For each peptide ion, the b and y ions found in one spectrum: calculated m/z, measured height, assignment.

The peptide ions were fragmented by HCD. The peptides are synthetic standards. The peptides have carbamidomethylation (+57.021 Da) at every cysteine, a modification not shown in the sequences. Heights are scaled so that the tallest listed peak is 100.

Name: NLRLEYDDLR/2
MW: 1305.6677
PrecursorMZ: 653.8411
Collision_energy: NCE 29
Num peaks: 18
175.119 7 y1
228.134 2 b2
288.203 100 y2
384.235 3 b3
403.230 10 y3
497.319 2 b4
510.243 1 b8++
518.257 1 y4
540.278 1 y8++
596.820 1 y9++
626.362 4 b5
681.320 4 y5
789.425 1 b6
810.363 2 y6
904.452 10 b7
923.447 5 y7
1019.479 73 b8
1132.563 3 b9

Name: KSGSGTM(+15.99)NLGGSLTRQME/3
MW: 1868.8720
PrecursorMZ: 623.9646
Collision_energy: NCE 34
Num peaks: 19
148.060 88 y1
216.134 5 b2
279.101 8 y2
333.150 5 b7++
390.171 9 b8++
417.209 5 b5
432.716 4 y7++
518.257 19 b6
563.261 10 y4
664.308 40 y5
665.292 29 b7
732.367 12 b15++
777.392 19 y6
779.335 59 b8
796.396 5 b16++
864.424 14 y7
892.419 6 b9
921.446 21 y8
978.467 100 y9

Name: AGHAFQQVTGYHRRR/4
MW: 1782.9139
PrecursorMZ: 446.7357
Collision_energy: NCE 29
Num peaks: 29
129.066 2 b2
175.119 7 y1
242.619 1 b5++
266.125 7 b3
282.160 1 y6+++
306.648 10 b6++
312.694 1 y4++
315.842 7 y7+++
331.220 1 y2
337.162 8 b4
348.865 2 y8+++
370.677 7 b7++
394.225 1 y5++
420.212 1 b8++
422.736 16 y6++
470.735 1 b9++
473.260 100 y7++
483.260 1 y11+++
484.230 9 b5
485.241 2 b13+++
506.939 1 y12+++
522.794 40 y8++
552.626 1 y13+++
571.633 1 y14+++
586.823 16 y9++
612.289 11 b6
650.853 1 y10++
740.347 8 b7
839.416 1 b8